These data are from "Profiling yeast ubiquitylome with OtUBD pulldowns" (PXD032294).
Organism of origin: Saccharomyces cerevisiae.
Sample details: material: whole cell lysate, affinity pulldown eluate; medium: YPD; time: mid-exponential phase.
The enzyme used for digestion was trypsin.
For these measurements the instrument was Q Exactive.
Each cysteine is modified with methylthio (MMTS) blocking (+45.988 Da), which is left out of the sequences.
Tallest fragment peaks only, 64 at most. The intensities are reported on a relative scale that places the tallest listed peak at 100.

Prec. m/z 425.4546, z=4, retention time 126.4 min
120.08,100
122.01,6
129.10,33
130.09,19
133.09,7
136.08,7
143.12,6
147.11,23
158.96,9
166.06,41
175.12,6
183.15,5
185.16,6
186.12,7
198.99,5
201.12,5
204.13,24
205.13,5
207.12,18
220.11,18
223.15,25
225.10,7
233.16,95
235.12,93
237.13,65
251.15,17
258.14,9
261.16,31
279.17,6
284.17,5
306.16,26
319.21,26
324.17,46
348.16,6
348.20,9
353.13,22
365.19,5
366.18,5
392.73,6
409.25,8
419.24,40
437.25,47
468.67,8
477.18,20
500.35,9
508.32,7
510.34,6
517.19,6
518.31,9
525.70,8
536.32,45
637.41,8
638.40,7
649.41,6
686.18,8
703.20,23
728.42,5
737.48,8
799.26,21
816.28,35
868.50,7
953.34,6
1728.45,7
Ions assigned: 147.11 -> y1 +K | 204.13 -> y2 +G | 353.13 -> y3 +C | 703.20 -> y6 +CSN | 816.28 -> y7 +I | 953.34 -> y8 +H | 477.18 -> y8^2 | 525.70 -> y9^2 +P | 237.13 -> b2 +VH | 324.17 -> b3 +S | 437.25 -> b4 +L | 536.32 -> b5 +V | 129.10 -> y1-18 | 130.09 -> y1-17 | 186.12 -> y2-18 | 686.18 -> y6-17 | 799.26 -> y7-17 | 468.67 -> y8-17^2 | 517.19 -> y9-17^2 | 306.16 -> b3-18 | 419.24 -> b4-18 | 518.31 -> b5-18 | 409.25 -> a4 | 508.32 -> a5 | 201.12 -> SL internal | 207.12 -> PH-28 internal | 223.15 -> HI-28 internal | 225.10 -> HS internal | 235.12 -> PH internal | 251.15 -> HI internal | 348.20 -> LPH internal
Sequence: VHSLVLPHICSNCGK (secure)
Error: +1.1 ppm
Backbone bonds with an ion: 11 of 14
From protein: Transcriptional regulator MET31 (MET31, Q03081)
Protein positions: 116-130
Protein's organism: Saccharomyces cerevisiae